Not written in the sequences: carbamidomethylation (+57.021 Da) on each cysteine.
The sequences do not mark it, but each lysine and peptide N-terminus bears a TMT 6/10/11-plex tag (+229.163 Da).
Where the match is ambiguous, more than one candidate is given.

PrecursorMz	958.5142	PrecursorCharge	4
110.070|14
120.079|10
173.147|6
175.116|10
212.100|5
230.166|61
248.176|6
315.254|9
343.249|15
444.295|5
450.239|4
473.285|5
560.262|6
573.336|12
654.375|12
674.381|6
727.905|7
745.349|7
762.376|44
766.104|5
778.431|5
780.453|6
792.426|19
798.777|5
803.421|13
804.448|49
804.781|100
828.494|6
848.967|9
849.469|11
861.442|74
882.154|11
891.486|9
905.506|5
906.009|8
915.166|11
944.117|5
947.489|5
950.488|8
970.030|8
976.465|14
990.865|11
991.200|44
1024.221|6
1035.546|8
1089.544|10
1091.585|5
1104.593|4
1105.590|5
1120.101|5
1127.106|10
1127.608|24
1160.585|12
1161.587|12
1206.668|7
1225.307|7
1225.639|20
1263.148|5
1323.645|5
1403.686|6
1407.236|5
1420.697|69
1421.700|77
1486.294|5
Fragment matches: 175.116: y1 +R | 450.239: y4 +AFG | 762.376: y7 +PNT | 861.442: y8 +V | 976.465: y9 +D | 1089.544: y10 +L | 1160.585: y11 +A | 1323.645: y12 +Y | 1420.697: y13 +P | 343.249: b1 +L | 444.295: b2 +T | 573.336: b3 +E | 674.381: b4 +T | 803.421: b5 +E | 950.488: b6 +F | 654.375: b7++ +K | 727.905: b8++ +F | 792.426: b9++ +E | 848.967: b10++ +L | 905.506: b11++ +L | 970.030: b12++ +E | 766.104: b13+++ +K | 804.448: b14+++ +D | 990.865: b19+++ | 745.349: y7-NH3 | 315.254: a1 | 212.100: internal-PN | 473.285: internal-KD | 560.262: internal-PYALD | 120.079: Imm-F | 230.166: tag ion | 804.781: b14+++ isotope | 849.469: b10++ isotope | 906.009: b11++ isotope | 1161.587: y11 isotope | 1421.700: y13 isotope
Hits:
1. LTETEFKFELLEKDPYALDVPNTAFGR 0.99
Modifications: only the fixed ones
Elemental formula: C169[13C]12H279N36[15N]3O51
Calculated monoisotopic mass: 3830.0751 Da
Mass error: -12.4 ppm
Intensity explained: 74%
Bonds covered: 22 of 26
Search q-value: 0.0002
Measured neutral mass: 3830.028 Da
Order taken from the database: P21-T23, A24-G26

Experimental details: The sample comes from Mus musculus. Experimental condition: run type: fraction series; material: striatum; mixed conditions: vehicle + L-dopa and sitagliptin + L-dopa; fraction: fraction 09. Proteins were proteolysed with trypsin. MS/MS on Orbitrap Exploris 240, fragmentation by HCD.